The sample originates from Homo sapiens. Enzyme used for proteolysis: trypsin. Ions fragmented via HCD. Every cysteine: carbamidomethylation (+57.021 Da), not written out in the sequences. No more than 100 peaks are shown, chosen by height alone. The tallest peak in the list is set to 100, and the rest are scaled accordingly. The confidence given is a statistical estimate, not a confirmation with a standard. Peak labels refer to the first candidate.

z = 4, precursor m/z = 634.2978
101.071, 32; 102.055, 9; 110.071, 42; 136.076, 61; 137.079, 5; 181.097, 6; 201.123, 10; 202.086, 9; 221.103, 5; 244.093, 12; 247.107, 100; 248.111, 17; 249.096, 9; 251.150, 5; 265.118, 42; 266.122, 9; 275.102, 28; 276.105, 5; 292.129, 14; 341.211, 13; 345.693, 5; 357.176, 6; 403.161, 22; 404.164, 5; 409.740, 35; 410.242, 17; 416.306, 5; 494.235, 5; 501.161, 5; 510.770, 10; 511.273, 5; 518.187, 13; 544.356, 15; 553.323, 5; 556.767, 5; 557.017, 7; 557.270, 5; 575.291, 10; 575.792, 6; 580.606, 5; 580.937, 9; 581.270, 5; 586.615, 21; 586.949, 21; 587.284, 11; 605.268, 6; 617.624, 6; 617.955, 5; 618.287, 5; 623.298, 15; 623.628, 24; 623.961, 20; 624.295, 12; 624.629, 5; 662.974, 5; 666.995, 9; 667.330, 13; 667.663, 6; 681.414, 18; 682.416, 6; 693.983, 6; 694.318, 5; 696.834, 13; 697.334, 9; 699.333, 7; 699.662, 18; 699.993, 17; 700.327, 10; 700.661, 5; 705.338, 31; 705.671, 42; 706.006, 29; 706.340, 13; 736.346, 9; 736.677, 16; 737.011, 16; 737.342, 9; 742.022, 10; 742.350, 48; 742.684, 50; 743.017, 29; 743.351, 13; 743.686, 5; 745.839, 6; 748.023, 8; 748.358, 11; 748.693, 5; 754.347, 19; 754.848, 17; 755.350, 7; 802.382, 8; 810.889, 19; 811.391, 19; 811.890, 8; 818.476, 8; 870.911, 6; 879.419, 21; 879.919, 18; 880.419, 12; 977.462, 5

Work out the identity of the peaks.
136.076 imm Y
110.071 imm H
705.671 y17+++ isotope
265.118 a2
409.740 y6++
101.071 imm Q
705.338 y17+++
706.006 y17+++ 2nd isotope
275.102 b2-H2O
403.161 b3-H2O
586.949 y14+++ isotope
586.615 y14+++
879.419 y14++
810.889 y13++
811.391 y13++ isotope
754.347 y12++
879.919 y14++ isotope
681.414 y5
410.242 y6++ isotope
754.848 y12++ isotope
544.356 y4
292.129 internal-YQ
706.340 y17+++ 3rd isotope
667.330 y16+++ isotope
518.187 b4-H2O
341.211 y5++
696.834 y11++
244.093 internal-QD
880.419 y14++ 2nd isotope
587.284 y14+++ 2nd isotope
748.358 y18+++ isotope
510.770 y8++
575.291 y9++
666.995 y16+++
266.122 internal-QH
102.055 a1
697.334 y11++ isotope
818.476 y6
748.023 y18+++
811.890 y13++ 2nd isotope
802.382 y19+++
755.350 y12++ 2nd isotope
682.416 y5 isotope
575.792 y9++ isotope
667.663 y16+++ 2nd isotope
745.839 y12-NH3++
870.911 y14-NH3++
357.176 internal-QDL
748.693 y18+++ 2nd isotope
511.273 y8++ isotope
251.150 internal-HL
404.164 b3-H2O isotope
137.079 imm Y isotope
494.235 internal-DLQH
276.105 b2-H2O isotope

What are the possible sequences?
1. EYQDLQHLDNEESDHHQLRK | firm, 99%